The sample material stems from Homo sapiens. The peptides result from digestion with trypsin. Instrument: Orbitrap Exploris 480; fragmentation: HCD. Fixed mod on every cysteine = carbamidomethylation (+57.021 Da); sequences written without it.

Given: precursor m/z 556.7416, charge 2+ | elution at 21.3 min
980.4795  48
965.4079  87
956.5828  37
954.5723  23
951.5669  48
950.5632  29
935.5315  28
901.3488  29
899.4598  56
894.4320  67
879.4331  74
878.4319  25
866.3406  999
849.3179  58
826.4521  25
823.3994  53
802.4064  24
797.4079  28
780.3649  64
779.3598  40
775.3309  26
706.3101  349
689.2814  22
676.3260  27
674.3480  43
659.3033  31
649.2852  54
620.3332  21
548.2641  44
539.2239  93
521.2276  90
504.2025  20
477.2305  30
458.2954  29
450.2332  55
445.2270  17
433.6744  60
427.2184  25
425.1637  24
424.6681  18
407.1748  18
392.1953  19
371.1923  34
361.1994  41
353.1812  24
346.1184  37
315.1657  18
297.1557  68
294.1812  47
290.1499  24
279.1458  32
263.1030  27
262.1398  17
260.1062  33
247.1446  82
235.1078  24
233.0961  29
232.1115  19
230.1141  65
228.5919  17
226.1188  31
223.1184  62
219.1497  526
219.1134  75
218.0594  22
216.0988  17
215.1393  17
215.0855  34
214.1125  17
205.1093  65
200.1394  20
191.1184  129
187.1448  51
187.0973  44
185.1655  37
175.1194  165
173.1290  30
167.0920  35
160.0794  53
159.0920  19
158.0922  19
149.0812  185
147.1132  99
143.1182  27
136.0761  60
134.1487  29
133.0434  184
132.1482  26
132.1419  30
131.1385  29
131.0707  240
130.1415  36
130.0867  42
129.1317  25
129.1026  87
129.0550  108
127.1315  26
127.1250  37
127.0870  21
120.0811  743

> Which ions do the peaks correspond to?
| m/z | ion |
|---|---|
| 120.08 | imm. F |
| 133.04 | imm. C(cam) |
| 158.09 | y(1)-NH3+ |
| 159.09 | imm. W |
| 175.12 | y(1)+ |
| 218.06 | CG internal |
| 219.15 | a(2)+ |
| 232.11 | VC-CO internal |
| 247.14 | b(2)+ |
| 260.11 | VC internal |
| 346.12 | CGQ internal |
| 361.20 | y(2)+ |
| 407.17 | b(3)+ |
| 425.16 | y(6)-NH3++ |
| 433.67 | y(6)++ |
| 504.20 | y(3)-NH3+ |
| 521.23 | y(3)+ |
| 649.29 | y(4)+ |
| 689.28 | y(5)-NH3+ |
| 706.31 | y(5)+ |
| 849.32 | y(6)-NH3+ |
| 866.34 | y(6)+ |
| 965.41 | y(7)+ |

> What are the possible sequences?
FVCGQCWR (very high, 99%)